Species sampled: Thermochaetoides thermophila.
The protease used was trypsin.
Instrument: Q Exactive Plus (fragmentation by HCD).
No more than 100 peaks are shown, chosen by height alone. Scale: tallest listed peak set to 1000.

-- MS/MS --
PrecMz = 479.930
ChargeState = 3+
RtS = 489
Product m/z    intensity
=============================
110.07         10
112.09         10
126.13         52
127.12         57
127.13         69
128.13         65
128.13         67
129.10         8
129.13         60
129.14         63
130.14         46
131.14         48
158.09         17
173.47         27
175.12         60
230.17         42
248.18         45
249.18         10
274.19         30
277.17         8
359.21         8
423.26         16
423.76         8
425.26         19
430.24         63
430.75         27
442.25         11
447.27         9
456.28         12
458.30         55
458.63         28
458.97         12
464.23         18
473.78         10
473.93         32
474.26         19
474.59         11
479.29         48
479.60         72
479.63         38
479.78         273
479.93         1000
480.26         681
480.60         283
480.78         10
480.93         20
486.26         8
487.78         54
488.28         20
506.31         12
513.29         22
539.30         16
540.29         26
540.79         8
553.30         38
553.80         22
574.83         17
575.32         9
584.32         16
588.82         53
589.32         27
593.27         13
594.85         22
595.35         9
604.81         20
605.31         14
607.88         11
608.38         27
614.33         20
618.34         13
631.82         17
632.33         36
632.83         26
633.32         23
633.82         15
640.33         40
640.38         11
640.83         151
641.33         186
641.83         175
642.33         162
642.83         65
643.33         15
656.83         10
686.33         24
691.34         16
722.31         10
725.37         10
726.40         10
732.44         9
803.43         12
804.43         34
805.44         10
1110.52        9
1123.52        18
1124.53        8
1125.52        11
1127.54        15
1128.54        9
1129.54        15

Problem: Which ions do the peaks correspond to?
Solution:
- 175.12: y1 +R
- 464.23: y4 +MAS
- 593.27: y5 +E
- 722.31: y6 +E
- 540.29: y7++ +K[TMT6plex]
- 359.21: b1 +[TMT6plex]-E
- 423.26: b3++ +K[TMT6plex]E
- 487.78: b4++ +E
- 553.30: b5++ +M
- 588.82: b6++ +A
- 632.33: b7++ +S
- 158.09: y1-NH3
- 473.93: precursor-H2O+++
- 479.93: precursor+++
- 112.09: R-NH3 immonium
- 230.17: tag ion
- 126.13: reporter ion
- 127.12: reporter ion
- 127.13: reporter ion
- 128.13: reporter ion
- 128.13: reporter ion
- 129.13: reporter ion
- 129.14: reporter ion
- 130.14: reporter ion
- 131.14: reporter ion
- 423.76: b3++ isotope
- 474.26: precursor-H2O+++ isotope
- 474.59: precursor-H2O+++ 2nd isotope
- 480.26: precursor+++ isotope
- 480.60: precursor+++ 2nd isotope
- 480.93: precursor+++ 3rd isotope
- 488.28: b4++ isotope
- 540.79: y7++ isotope
- 553.80: b5++ isotope
- 589.32: b6++ isotope
- 632.83: b7++ isotope

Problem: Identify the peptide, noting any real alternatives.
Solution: [TMT6plex]-EK[TMT6plex]EEMASR [firm]

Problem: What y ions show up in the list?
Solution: y1, y4, y5, y6 and y7.

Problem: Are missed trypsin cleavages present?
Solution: After K2; 1 in total.